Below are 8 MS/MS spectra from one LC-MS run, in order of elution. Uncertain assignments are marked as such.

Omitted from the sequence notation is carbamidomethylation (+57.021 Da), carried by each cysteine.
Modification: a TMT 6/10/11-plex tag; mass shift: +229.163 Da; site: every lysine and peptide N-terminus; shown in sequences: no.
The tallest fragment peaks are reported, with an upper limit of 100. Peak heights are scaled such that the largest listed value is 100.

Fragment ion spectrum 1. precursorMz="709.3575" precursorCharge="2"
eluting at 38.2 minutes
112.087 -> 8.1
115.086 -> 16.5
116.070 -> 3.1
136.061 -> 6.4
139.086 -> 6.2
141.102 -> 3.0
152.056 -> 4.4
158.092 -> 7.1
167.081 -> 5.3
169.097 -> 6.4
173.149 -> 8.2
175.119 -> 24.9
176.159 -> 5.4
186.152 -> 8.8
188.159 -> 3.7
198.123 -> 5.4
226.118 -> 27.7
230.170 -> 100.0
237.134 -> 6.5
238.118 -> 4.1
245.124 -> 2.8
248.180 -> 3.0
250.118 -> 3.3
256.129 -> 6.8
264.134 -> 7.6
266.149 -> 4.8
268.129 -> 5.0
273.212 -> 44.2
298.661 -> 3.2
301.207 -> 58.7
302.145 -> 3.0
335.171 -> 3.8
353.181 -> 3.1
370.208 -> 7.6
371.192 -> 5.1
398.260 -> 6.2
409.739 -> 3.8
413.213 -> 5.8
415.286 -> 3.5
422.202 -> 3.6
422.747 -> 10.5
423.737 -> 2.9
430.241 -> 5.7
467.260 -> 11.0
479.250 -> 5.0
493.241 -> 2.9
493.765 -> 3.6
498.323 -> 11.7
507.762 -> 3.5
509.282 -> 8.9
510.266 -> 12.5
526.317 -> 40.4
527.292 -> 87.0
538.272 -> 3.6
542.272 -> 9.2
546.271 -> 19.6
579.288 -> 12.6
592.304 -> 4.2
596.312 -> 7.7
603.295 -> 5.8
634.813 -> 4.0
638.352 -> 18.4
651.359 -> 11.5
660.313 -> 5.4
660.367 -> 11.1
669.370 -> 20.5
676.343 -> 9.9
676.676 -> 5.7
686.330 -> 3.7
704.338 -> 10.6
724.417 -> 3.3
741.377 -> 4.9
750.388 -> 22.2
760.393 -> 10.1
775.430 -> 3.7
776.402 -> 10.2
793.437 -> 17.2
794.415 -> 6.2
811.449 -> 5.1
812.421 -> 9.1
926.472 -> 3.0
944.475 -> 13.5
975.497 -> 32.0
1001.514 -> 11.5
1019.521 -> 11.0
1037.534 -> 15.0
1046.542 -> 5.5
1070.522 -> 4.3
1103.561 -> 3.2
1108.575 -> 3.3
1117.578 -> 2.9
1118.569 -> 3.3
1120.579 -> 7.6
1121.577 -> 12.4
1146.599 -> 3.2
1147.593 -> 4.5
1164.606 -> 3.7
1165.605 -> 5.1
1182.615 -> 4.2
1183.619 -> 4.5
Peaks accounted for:
mz,ion
175.119,y1
430.241,y4
527.292,y5
301.207,b1
398.260,b2
526.317,b3
724.417,b5
158.092,y1-17
245.124,y2-17
413.213,y4-17
509.282,y5-18
510.266,y5-17
596.312,y6-98
298.661,y6-98^2
794.415,y8-98
1019.521,y10-98
793.437,b6-98
273.212,a1
498.323,a3
660.367,parent-98^2
238.118,internal-PAS-18
256.129,internal-PAS
266.149,internal-PPA
353.181,internal-PPAS
112.087,Imm-R-17
230.170,tag ion
Putative peptide: APQPTS[Phospho]PPASR
Match confidence: 99%
Intensity explained: 47%

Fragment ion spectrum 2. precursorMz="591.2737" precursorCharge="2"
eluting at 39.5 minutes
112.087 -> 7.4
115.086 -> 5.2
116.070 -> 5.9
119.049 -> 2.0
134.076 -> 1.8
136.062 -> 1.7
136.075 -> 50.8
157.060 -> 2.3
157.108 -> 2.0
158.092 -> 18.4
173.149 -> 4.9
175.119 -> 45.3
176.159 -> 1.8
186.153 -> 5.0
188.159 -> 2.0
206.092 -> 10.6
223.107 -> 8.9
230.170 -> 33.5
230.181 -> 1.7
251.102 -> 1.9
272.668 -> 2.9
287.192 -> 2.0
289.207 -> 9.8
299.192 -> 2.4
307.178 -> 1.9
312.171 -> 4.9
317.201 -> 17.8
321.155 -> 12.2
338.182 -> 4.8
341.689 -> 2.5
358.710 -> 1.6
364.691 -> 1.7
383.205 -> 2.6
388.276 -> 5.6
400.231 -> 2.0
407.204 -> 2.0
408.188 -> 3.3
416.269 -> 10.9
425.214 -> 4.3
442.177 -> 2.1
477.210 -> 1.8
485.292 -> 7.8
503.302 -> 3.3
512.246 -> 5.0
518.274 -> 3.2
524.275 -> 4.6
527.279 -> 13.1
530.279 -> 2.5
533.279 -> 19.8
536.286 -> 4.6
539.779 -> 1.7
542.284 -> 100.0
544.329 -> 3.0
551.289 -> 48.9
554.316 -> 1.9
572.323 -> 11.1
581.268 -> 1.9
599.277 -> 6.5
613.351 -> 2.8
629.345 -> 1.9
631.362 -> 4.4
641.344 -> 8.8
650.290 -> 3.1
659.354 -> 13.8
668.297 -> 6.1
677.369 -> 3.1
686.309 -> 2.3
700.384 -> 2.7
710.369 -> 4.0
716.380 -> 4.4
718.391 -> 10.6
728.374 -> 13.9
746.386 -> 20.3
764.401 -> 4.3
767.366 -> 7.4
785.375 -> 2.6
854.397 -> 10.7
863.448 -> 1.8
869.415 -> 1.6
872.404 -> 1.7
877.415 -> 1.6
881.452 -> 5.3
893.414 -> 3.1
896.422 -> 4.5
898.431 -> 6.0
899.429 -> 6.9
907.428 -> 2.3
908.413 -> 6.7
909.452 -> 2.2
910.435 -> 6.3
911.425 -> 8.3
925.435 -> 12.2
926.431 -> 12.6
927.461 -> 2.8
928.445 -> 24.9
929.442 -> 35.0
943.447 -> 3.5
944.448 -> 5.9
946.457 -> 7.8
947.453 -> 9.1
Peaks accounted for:
mz,ion
175.119,y1
338.182,y2
425.214,y3
512.246,y4
599.277,y5
317.201,b1
416.269,b2
157.108,y1-18
158.092,y1-17
321.155,y2-17
407.204,y3-18
408.188,y3-17
581.268,y5-18
668.297,y6-98
767.366,y7-98
485.292,b3-98
572.323,b4-98
659.354,b5-98
746.386,b6-98
909.452,b7-98
289.207,a1
388.276,a2
542.284,parent-98^2
223.107,internal-SY-28
251.102,internal-SY
112.087,Imm-R-17
136.075,Imm-Y
230.170,tag ion
Putative peptide: SVS[Phospho]SSSYR
Match confidence: 65%
Close rivals: SVSS[Phospho]SSYR, 30%

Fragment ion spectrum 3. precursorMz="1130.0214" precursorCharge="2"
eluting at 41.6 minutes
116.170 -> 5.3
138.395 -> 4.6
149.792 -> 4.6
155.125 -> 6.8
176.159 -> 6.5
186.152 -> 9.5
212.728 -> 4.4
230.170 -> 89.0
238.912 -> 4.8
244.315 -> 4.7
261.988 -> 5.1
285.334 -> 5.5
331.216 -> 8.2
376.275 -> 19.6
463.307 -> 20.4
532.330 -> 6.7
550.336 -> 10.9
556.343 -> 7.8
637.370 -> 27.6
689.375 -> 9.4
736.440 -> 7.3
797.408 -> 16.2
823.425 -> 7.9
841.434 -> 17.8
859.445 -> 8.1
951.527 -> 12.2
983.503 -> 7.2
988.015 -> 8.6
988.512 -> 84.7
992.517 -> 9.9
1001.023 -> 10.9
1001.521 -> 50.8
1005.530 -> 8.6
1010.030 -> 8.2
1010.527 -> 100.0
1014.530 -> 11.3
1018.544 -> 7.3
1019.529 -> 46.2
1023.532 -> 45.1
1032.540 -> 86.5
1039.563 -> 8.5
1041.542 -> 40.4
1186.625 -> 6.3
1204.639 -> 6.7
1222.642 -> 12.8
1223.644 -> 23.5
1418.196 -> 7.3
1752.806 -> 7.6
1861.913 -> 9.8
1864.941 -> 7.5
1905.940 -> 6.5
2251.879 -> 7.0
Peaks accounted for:
mz,ion
376.275,y1
463.307,y2
550.336,y3
637.370,y4
736.440,y5
951.527,y8
1222.642,y11
331.216,b1
689.375,b4
532.330,y3-18
1204.639,y11-18
556.343,b3-18
230.170,tag ion
Putative peptide: TSRDT[Phospho]S[Phospho]PSSGSAVSSSK
Match confidence: 35%
Close rivals: TSRDTS[Phospho]PSS[Phospho]GSAVSSSK, 30%; TSRDTS[Phospho]PS[Phospho]SGSAVSSSK, 10%; TSRDT[Phospho]SPSS[Phospho]GSAVSSSK, 10%

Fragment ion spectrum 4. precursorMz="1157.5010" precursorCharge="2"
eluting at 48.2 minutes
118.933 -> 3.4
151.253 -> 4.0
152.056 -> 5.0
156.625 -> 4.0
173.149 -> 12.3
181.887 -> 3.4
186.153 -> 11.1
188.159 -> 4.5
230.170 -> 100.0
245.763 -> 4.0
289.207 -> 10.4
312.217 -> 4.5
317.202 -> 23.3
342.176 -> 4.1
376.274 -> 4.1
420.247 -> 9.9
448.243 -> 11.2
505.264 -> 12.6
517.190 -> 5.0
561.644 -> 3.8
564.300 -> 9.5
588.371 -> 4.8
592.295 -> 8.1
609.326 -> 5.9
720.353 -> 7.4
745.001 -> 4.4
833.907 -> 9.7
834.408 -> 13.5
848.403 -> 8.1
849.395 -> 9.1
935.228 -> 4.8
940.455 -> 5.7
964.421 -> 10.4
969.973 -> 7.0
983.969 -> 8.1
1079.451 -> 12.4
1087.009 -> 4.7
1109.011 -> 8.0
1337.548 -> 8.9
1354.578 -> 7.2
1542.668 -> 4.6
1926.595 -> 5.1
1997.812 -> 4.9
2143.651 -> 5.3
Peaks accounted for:
mz,ion
1997.812,y16
317.202,b1
448.243,b2
505.264,b3
592.295,b4
720.353,b5
849.395,b6
964.421,b7
1079.451,b8
1337.548,b11
289.207,a1
420.247,a2
564.300,a4
230.170,tag ion
Putative peptide: SMGSQEDDSGNKPS[Phospho]SYS
Match confidence: 30%
Close rivals: SMGSQEDDSGNKPSS[Phospho]YS, 30%; SMGSQEDDSGNKPSSY[Phospho]S, 25%; SMGSQEDDSGNKPSSYS[Phospho], 10%

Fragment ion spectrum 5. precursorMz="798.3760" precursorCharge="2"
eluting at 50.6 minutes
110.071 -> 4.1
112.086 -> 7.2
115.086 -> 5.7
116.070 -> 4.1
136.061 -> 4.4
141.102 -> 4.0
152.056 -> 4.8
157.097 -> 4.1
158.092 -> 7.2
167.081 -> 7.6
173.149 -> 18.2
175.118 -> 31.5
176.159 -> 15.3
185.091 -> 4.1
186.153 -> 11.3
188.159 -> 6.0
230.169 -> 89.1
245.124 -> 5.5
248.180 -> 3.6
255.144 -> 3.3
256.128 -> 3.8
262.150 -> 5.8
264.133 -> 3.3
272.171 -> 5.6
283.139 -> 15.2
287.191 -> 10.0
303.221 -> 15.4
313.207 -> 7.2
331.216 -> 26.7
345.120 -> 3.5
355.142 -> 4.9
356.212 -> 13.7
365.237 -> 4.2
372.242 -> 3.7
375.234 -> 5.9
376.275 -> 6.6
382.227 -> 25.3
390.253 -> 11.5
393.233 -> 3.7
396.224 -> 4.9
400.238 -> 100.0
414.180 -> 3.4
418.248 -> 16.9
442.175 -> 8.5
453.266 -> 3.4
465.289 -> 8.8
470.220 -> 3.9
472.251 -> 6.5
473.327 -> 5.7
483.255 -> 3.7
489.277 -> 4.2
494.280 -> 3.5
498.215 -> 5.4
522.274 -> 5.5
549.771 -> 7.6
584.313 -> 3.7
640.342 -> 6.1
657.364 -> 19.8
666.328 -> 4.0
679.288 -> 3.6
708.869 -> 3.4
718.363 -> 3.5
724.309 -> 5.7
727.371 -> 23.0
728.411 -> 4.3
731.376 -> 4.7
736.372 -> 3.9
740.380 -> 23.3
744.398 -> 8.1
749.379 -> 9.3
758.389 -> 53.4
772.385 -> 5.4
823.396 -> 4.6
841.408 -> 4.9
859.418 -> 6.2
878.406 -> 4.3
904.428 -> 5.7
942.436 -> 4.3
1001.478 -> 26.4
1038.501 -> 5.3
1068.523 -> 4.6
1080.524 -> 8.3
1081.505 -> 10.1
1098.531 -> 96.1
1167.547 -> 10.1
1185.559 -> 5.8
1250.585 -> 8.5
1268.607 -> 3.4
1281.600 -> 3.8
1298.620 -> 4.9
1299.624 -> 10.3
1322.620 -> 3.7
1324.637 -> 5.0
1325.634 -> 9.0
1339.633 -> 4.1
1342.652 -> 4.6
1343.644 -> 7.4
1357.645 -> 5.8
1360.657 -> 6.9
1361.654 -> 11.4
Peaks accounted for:
mz,ion
175.118,y1
262.150,y2
375.234,y3
489.277,y4
657.364,y6
744.398,y7
904.428,y8
1001.478,y9
1098.531,y10
549.771,y10^2
331.216,b1
498.215,b2
158.092,y1-17
245.124,y2-17
472.251,y4-17
640.342,y6-17
727.371,y7-17
1080.524,y10-18
1081.505,y10-17
1167.547,y11-98
400.238,b2-98
841.408,b6-98
303.221,a1
470.220,a2
749.379,parent-98^2
157.097,internal-SP-28
167.081,internal-SP-18
185.091,internal-SP
256.128,internal-SPA
283.139,internal-PAN
345.120,internal-PCS
355.142,internal-PPC
396.224,internal-PANL
442.175,internal-PPCS
483.255,internal-PANLS
112.086,Imm-R-17
230.169,tag ion
Putative peptide: TS[Phospho]PPCSPANLSR
Match confidence: 98%
Intensity explained: 57%

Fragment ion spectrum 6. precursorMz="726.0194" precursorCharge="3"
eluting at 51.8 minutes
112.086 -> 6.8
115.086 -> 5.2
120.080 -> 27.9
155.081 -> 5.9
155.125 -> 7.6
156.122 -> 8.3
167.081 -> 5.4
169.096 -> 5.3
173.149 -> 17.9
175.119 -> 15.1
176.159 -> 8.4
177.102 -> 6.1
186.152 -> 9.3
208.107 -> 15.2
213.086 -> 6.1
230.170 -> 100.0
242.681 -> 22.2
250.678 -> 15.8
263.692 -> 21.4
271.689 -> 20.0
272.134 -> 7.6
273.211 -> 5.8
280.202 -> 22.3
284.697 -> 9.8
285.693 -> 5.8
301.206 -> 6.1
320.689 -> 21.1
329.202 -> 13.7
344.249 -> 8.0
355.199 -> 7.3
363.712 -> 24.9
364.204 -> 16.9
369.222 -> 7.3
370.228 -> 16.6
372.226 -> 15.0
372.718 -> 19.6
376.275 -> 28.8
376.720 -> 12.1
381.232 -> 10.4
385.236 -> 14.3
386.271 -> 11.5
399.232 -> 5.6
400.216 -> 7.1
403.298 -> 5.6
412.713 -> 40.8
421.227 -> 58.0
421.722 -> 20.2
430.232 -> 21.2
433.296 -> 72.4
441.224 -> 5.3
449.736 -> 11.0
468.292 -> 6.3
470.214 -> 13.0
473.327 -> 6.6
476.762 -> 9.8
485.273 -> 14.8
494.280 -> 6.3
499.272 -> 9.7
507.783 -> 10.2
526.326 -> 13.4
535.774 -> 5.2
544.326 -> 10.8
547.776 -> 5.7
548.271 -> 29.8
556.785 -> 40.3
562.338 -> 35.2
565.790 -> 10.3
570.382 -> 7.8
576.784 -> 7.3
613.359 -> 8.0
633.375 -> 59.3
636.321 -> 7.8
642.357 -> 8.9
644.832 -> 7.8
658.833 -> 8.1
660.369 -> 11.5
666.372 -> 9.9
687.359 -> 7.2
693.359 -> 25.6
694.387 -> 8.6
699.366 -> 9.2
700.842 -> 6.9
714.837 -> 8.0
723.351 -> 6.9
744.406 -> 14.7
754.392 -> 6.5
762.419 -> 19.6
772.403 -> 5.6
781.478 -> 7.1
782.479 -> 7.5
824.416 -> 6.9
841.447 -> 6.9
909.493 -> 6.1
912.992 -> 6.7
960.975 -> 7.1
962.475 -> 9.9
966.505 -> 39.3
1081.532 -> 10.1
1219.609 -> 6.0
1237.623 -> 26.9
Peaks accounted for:
mz,ion
376.275,y1
433.296,y2
562.338,y3
633.375,y4
762.419,y5
909.493,y6
966.505,y7
1081.532,y8
1237.623,y10
386.271,b1
271.689,b2^2
329.202,b3^2
470.214,b5^2
544.326,y3-18
744.406,y5-18
1219.609,y10-18
320.689,b3-17^2
363.712,b4-98^2
841.447,b5-98
421.227,b5-98^2
449.736,b6-98^2
499.272,b7-98^2
556.785,b8-98^2
658.833,b10-98^2
723.351,b11-98^2
693.359,parent-98^3
272.134,internal-RD
112.086,Imm-R-17
120.080,Imm-F
230.170,tag ion
Putative peptide: RRDS[Phospho]DGVDGFEAEGK
Match confidence: 99%
Intensity explained: 50%

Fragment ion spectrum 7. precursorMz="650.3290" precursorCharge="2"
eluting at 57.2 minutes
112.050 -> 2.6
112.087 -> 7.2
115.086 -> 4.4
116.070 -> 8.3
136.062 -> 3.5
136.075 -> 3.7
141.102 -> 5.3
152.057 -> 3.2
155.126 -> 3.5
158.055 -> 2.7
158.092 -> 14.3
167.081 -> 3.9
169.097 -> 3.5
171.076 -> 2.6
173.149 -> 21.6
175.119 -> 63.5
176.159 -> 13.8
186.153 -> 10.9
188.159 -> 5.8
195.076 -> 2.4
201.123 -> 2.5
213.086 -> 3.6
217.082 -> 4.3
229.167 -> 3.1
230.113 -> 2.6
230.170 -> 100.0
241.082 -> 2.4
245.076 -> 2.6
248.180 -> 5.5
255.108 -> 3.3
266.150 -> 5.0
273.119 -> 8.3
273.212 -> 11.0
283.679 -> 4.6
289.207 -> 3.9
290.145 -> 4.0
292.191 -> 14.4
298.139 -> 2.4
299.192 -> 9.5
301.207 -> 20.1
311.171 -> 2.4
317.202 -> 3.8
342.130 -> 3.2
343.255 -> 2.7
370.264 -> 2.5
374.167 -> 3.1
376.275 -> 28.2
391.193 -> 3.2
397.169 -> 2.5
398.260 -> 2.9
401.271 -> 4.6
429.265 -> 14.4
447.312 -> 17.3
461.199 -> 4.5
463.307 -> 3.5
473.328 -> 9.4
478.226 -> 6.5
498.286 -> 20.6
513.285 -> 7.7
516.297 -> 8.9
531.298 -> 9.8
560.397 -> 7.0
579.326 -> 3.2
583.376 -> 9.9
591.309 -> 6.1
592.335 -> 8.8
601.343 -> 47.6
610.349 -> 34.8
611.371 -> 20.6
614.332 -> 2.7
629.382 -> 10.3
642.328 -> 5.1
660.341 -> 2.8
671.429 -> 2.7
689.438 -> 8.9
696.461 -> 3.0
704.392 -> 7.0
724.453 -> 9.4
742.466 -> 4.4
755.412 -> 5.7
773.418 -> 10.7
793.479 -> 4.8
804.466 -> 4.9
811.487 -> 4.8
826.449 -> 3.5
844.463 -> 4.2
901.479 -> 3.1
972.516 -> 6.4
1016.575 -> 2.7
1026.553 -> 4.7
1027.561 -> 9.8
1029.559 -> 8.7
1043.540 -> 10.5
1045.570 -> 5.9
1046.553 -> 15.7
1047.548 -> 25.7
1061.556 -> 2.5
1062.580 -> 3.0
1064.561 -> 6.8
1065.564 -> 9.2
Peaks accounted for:
mz,ion
175.119,y1
290.145,y2
391.193,y3
478.226,y4
591.309,y5
704.392,y6
301.207,b1
429.265,b2
158.092,y1-17
273.119,y2-17
374.167,y3-17
461.199,y4-17
773.418,y7-98
901.479,y8-98
498.286,b3-98
611.371,b4-98
724.453,b5-98
811.487,b6-98
1027.561,b8-98
273.212,a1
401.271,a2
601.343,parent-98^2
112.087,Imm-R-17
230.170,tag ion
Putative peptide: AQS[Phospho]LLSTDR
Match confidence: 99%
Intensity explained: 44%

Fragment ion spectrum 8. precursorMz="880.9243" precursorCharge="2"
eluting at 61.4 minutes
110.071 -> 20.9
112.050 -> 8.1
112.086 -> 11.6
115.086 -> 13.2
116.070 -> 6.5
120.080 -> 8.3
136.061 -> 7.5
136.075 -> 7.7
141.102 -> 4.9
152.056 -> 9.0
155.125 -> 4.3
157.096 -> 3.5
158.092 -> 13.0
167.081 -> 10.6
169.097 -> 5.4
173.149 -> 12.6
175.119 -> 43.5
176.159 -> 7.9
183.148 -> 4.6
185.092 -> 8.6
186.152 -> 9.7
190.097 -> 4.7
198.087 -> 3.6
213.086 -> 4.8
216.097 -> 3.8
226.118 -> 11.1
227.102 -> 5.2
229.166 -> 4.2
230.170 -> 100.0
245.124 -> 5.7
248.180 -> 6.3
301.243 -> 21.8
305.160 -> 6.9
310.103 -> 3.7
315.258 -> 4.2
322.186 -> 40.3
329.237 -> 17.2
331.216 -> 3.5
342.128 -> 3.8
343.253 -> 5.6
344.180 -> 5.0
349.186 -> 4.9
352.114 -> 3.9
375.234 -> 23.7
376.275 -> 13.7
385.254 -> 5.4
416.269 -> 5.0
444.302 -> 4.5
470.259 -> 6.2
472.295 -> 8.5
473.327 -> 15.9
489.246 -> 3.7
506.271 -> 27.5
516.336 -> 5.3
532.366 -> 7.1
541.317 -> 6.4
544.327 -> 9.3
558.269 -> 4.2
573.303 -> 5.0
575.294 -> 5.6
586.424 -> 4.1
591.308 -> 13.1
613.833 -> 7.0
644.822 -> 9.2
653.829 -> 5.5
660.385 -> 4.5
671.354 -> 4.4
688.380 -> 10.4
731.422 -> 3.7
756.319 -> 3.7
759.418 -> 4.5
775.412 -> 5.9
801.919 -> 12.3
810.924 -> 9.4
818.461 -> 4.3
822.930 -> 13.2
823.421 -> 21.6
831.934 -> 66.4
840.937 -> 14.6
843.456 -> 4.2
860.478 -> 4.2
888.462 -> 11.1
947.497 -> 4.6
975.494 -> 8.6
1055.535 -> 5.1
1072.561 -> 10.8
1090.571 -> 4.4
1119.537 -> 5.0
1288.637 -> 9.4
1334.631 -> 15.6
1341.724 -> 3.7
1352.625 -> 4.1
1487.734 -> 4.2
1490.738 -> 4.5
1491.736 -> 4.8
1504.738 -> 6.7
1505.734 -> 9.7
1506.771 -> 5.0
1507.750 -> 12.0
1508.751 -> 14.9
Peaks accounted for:
mz,ion
175.119,y1
322.186,y2
506.271,y4
329.237,b1
416.269,b2
544.327,b3
688.380,b5
759.418,b6
888.462,b7
975.494,b8
1352.625,b11
158.092,y1-17
305.160,y2-17
489.246,y4-17
575.294,y5-98
775.412,y7-98
1119.537,y11-98
671.354,b5-17
301.243,a1
516.336,a3
660.385,a5
731.422,a6
947.497,a8
831.934,parent-98^2
198.087,internal-GSA-18
216.097,internal-GSA
112.086,Imm-R-17
120.080,Imm-F
230.170,tag ion
Putative peptide: VSQGSAESLS[Phospho]PSFR
Match confidence: 95%
Intensity explained: 45%

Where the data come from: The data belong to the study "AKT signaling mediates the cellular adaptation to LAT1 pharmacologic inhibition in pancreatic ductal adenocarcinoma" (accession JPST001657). organism=Homo sapiens. Protein digestion was performed with trypsin. MS used: Q Exactive.